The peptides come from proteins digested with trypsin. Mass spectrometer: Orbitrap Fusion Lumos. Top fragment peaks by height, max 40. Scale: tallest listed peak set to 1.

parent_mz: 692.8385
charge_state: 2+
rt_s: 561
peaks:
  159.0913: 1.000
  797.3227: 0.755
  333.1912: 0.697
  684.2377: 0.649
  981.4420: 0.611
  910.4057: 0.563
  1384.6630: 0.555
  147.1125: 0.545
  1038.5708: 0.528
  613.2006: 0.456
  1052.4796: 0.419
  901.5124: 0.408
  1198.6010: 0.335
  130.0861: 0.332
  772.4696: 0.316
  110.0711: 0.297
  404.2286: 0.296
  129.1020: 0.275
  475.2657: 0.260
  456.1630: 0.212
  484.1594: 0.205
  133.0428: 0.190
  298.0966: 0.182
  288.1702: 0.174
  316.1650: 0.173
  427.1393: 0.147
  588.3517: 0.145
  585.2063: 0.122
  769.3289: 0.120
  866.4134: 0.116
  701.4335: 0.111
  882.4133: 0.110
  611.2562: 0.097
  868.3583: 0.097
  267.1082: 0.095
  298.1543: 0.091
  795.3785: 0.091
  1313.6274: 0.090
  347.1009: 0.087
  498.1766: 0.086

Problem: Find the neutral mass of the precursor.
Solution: M = (m/z − 1.00728) × 2 = 1383.662 Da.

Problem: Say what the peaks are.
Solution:
110.0711 → imm(H)
129.1020 → y1-H2O
130.0861 → y1-NH3
133.0428 → imm(C(cam))
147.1125 → y1
159.0913 → imm(W)
267.1082 → internal HE
298.0966 → internal C(cam)H
316.1650 → y2-NH3
333.1912 → y2
347.1009 → b3
404.2286 → y3
427.1393 → internal C(cam)HE
456.1630 → a4
475.2657 → y4
484.1594 → b4
498.1766 → internal C(cam)HEA
585.2063 → a5
588.3517 → y5
613.2006 → b5
684.2377 → b6
701.4335 → y6
769.3289 → a7
772.4696 → y7
797.3227 → b7
882.4133 → a8
901.5124 → y8
910.4057 → b8
981.4420 → b9
1038.5708 → y9
1052.4796 → b10
1198.6010 → y10
1313.6274 → y11
1384.6630 → p

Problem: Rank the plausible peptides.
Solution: ADC(cam)HEALLAAWK
Est. probability: 99%

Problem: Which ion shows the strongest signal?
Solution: m/z 159.0913 is imm(W): the immonium ion of tryptophan.

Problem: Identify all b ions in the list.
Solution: b3, b4, b5, b6, b7, b8, b9 and b10.